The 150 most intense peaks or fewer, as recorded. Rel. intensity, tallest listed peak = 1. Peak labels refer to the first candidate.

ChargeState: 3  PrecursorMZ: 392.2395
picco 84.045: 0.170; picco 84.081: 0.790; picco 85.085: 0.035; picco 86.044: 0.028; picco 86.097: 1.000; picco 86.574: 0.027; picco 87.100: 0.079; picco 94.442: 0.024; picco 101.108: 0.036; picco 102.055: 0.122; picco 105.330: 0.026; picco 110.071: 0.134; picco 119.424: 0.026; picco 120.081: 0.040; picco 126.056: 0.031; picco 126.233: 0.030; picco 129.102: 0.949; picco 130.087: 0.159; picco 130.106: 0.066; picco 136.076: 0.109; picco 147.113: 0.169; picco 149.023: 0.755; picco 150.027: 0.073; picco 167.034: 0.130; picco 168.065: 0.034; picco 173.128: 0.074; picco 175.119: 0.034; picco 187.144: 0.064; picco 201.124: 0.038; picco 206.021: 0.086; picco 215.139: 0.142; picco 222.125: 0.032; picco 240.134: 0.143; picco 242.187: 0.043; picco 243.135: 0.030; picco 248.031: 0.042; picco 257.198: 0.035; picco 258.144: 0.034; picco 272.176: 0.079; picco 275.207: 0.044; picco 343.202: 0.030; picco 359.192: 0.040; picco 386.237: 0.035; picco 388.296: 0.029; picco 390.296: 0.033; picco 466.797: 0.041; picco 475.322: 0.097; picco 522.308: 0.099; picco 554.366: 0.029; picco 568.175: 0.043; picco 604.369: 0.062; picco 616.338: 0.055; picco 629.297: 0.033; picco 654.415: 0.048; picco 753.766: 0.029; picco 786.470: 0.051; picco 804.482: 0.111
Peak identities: y1 at 147.113 | y2 at 275.207 | y3 at 388.296 | y4 at 475.322 | y5 at 604.369 | y7 at 804.482 | y8^2 at 466.797 | b2 at 243.135 | y1-18 at 129.102 | y1-17 at 130.087 | y2-18 at 257.198 | y7-18 at 786.470 | y9-18^2 at 522.308 | a2 at 215.139 | parent-18^3 at 386.237 | EKT internal at 359.192 | immonium E-18 at 84.045 | immonium K-17 at 84.081 | immonium L/I at 86.097 | immonium K at 101.108 | immonium E at 102.055 | immonium K-17 13C at 85.085 | immonium L/I 13C at 87.100 | y1-18 13C at 130.106
Ranking:
1. LEKTVESLKK | high, 99%
Mods: none; Theoretical neutral mass: 1173.6969 Da; Precursor mass error: -0.2 ppm; Share of listed intensity explained: 64%; Backbone bonds with an ion: 7 of 9; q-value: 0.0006

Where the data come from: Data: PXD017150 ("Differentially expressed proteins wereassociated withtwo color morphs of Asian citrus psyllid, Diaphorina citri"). The biological material was derived from Diaphorina citri. Protease for the digest: trypsin. Which instrument? Q Exactive.